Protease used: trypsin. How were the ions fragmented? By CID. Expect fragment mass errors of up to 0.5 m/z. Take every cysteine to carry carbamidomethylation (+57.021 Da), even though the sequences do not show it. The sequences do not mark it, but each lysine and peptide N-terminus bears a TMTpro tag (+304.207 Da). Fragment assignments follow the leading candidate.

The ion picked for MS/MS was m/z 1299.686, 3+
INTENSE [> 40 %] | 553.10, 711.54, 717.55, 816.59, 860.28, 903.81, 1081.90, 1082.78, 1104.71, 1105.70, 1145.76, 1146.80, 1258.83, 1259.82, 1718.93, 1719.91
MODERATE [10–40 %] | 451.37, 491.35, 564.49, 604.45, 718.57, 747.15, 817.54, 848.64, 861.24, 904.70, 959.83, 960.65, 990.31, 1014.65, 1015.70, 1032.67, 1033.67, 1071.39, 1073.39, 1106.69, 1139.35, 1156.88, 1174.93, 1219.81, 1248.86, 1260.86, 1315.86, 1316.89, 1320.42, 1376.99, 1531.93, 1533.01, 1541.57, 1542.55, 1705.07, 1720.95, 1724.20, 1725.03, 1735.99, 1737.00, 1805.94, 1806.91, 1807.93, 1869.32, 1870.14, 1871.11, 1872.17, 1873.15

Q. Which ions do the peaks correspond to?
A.
- y1, 451.37
- y2, 564.49
- y3, 711.54
- y4, 848.64
- y7, 1104.71
- y7++, 553.10
- y8, 1219.81
- y10++, 747.15
- y12, 1718.93
- y12++, 860.28
- y13, 1805.94
- y16++, 1081.90
- y17++, 1139.35
- y21++, 1320.42
- y22++, 1376.99
- y25++, 1541.57
- b2, 491.35
- b3, 604.45
- b4, 717.55
- b5, 816.59
- b7, 1032.67
- b8, 1145.76
- b9, 1258.83
- b10, 1315.86
- b14, 1735.99
- b16++, 990.31
- b29++, 1724.20
- b7-H2O, 1014.65
- b12-H2O, 1531.93
- y13++ or b6, 903.81
- y18++ or y29+++, 1174.93
- b4 M+1, 718.57
- b5 M+1, 817.54
- b7 M+1, 1033.67
- y7 M+1, 1105.70
- b8 M+1, 1146.80
- b9 M+1, 1259.82
- b10 M+1, 1316.89
- y12 M+1, 1719.91
- b14 M+1, 1737.00
- y13 M+1, 1806.91

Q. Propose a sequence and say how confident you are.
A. ADIIVSELLGSFADNELSPECLDGAQHFLK
Assignment confidence: 99%

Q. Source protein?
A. Protein arginine N-methyltransferase 5 (PRMT5, O14744), residues 429 to 458.

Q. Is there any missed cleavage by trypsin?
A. No, none.